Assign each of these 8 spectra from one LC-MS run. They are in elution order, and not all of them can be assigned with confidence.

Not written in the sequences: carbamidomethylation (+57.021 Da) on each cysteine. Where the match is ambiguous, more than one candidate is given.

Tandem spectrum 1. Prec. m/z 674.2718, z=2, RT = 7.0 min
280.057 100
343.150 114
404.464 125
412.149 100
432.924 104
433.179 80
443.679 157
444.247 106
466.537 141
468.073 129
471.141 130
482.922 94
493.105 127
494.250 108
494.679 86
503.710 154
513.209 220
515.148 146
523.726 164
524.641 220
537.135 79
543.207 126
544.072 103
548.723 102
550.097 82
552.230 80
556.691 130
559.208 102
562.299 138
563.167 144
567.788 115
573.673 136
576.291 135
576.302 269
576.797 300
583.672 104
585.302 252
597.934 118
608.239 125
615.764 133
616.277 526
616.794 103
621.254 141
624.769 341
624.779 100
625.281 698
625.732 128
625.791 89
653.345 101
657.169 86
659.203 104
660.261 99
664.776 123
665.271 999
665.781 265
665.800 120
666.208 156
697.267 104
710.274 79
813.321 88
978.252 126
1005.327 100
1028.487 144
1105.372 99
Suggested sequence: KPQS(+79.97)S(+79.97)STEPAR
Reliability: speculative, 15%
Other possibilities: KPQSS(+79.97)S(+79.97)TEPAR (speculative, 15%); KPQS(+79.97)SS(+79.97)TEPAR (speculative, 15%); KPQSS(+79.97)ST(+79.97)EPAR (speculative, 5%); another sequence or form (tentative, 50%)
Fragment matches, assuming the first: 665.271 is prec-H2O++, 625.281 is prec-H3PO4++, 1005.327 is b8, 1105.372 is y9-NH3

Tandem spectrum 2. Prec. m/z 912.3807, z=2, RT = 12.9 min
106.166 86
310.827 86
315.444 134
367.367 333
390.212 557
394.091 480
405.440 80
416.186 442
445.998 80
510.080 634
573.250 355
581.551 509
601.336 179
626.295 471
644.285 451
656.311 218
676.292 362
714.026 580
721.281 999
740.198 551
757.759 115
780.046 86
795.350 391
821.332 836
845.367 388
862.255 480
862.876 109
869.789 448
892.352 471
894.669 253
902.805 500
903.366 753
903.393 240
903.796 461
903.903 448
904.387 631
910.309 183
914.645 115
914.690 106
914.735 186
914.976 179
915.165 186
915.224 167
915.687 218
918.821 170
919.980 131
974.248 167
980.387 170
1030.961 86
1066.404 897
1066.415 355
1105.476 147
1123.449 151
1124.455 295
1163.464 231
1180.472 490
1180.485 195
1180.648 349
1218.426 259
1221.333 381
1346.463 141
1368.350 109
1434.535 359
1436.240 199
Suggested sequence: SPETGTAGGSSTASY(+79.97)SAGR
Reliability: good, 90%
PTMs: phosphorylation on Y15
Mass error: +5.4 ppm
Backbone bonds with an ion: 7 of 18
Residues the ladder does not order: S1-T6, T12-Y15, S16-R19
Fragment matches: 903.366 is prec-H2O++, 390.212 is y4, 1180.472 is y12, 892.352 is y8, 644.285 is b7, 845.367 is b10, 1434.535 is b15, 573.250 is b6, 1066.415 is y10, 1123.449 is y11

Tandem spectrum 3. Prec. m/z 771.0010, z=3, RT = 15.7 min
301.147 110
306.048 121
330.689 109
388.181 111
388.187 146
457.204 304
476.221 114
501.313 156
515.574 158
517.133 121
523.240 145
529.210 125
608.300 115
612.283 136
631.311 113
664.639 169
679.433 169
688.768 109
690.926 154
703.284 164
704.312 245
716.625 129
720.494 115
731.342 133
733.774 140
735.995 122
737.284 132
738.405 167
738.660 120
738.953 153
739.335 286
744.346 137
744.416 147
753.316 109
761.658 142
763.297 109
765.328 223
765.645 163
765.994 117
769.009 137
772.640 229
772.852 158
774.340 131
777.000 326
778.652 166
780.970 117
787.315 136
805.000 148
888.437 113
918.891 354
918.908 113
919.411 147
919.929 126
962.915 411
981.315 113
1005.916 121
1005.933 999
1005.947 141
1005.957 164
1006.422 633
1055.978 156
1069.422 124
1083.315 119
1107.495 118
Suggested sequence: unidentified

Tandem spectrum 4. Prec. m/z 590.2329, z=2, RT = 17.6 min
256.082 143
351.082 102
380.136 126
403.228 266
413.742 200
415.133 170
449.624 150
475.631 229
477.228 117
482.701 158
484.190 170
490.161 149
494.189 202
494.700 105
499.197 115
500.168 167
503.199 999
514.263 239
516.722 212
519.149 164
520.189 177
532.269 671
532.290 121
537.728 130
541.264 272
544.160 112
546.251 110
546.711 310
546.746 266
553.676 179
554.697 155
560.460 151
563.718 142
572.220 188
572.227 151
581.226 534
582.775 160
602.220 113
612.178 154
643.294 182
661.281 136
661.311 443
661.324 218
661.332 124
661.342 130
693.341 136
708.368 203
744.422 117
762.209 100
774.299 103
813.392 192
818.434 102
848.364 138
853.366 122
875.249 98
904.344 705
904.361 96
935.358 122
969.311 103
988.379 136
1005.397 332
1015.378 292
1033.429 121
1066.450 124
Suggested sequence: SSTY(+79.97)EELDR
Reliability: firm, 99%
PTMs: phosphorylation on Y4
Mass error: +1.7 ppm
Backbone bonds with an ion: 6 of 8
Residues the ladder does not order: L7-R9
Fragment matches: 503.199 is y7++, 904.344 is y6, 532.269 is y4, 581.226 is prec-H2O++, 661.311 is y5, 1005.397 is y7, 546.711 is y8++, 403.228 is y3, 514.263 is y4-H2O, 494.189 is y7-H2O++, 643.294 is y5-H2O, 519.149 is b4, 988.379 is y7-NH3

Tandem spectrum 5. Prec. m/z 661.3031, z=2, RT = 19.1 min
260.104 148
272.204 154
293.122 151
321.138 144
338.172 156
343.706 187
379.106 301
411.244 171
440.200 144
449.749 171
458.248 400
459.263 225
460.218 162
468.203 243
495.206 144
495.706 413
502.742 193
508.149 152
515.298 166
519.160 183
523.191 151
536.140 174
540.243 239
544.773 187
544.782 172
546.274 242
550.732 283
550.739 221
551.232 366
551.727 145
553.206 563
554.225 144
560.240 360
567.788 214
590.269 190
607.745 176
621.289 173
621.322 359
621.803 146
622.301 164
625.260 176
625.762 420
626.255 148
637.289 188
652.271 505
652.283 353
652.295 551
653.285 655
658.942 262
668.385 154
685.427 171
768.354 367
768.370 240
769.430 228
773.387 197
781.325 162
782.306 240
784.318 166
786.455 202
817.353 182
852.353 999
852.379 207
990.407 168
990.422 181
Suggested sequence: YY(+79.97)ETGSIRPR
Reliability: tentative, 50%
Other possibilities: Y(+79.97)YETGSIRPR (speculative, 10%); another sequence or form (tentative, 40%)
Fragment matches, assuming the first: 652.295 is prec-H2O++, 458.248 is y8++, 379.106 is a2, 769.430 is y7-NH3, 786.455 is y7, 536.140 is b3, 411.244 is y3-NH3, 449.749 is y8-NH3++, 668.385 is y6-NH3, 508.149 is a3

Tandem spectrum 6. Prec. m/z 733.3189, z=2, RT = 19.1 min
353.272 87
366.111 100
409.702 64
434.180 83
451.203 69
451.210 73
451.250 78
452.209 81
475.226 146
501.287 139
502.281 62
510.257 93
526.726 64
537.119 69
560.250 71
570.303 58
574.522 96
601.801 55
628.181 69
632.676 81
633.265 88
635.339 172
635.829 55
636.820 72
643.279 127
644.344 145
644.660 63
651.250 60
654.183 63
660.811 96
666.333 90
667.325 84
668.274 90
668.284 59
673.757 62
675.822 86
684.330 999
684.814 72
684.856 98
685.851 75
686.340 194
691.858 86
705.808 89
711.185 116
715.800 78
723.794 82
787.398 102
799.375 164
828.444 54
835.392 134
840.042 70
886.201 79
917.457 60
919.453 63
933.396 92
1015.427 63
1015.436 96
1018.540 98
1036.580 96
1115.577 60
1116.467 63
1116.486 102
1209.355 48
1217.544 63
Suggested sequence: IRT(+79.97)PSYS(+79.97)PTQR
Reliability: fair, 75%
Other possibilities: IRT(+79.97)PSYSPT(+79.97)QR (speculative, 5%); another sequence or form (speculative, 20%)
Fragment matches, assuming the first: 684.330 is prec-H3PO4++, 501.287 is y4, 668.274 is y5, 434.180 is b3-NH3, 451.203 is b3, 1015.427 is y8, 651.250 is y5-NH3, 917.457 is y8-H3PO4, 570.303 is y5-H3PO4

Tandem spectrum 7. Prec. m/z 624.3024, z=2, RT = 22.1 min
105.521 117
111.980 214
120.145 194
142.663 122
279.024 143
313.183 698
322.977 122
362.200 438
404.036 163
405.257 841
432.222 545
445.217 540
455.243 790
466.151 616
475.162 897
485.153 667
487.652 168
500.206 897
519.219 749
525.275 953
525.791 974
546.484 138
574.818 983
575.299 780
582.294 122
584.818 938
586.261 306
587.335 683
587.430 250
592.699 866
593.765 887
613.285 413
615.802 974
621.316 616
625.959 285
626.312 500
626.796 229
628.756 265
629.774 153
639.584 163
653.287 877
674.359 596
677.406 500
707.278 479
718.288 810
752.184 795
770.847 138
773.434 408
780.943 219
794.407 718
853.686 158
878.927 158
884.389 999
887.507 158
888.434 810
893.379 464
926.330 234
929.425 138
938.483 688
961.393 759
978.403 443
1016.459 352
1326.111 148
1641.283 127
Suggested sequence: RLYPGSVY(+79.97)GR
Reliability: good, 95%
PTMs: phosphorylation on Y8
Mass error: +3.4 ppm
Backbone bonds with an ion: 6 of 9
Residues the ladder does not order: R1-L2, Y3-P4, G9-R10
Fragment matches: 475.162 is y3, 405.257 is a3, 718.288 is y6, 587.335 is b5, 674.359 is b6, 978.403 is y8, 773.434 is b7, 1016.459 is b8

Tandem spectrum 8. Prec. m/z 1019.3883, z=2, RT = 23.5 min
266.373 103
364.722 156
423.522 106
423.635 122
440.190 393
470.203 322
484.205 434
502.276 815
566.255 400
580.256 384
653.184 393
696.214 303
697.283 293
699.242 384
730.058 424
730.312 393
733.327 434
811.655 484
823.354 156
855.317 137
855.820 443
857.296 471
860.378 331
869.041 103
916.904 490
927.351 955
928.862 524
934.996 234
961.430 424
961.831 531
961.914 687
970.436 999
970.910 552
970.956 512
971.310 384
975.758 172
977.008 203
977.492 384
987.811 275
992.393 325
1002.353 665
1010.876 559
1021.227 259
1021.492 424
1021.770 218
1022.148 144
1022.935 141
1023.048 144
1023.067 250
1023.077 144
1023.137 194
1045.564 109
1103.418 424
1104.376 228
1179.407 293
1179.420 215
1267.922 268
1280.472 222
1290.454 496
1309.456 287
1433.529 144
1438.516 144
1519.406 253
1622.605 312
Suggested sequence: SPGSSWQEY(+79.97)GPSDTCGSR
Reliability: good, 90%
PTMs: phosphorylation on Y9
Mass error: +2.4 ppm
Backbone bonds with an ion: 6 of 17
Residues the ladder does not order: S1-P2, G3-S4, W6-Q7, Y9-D13, T14-R18
Fragment matches: 927.351 is y16++, 1010.876 is prec-NH3++, 1290.454 is y11-H2O, 730.312 is b7, 580.256 is y5, 1622.605 is y13, 1179.407 is y10, 855.317 is y14++

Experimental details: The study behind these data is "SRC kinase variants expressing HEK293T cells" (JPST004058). The sample material stems from Homo sapiens. The peptides result from digestion with trypsin.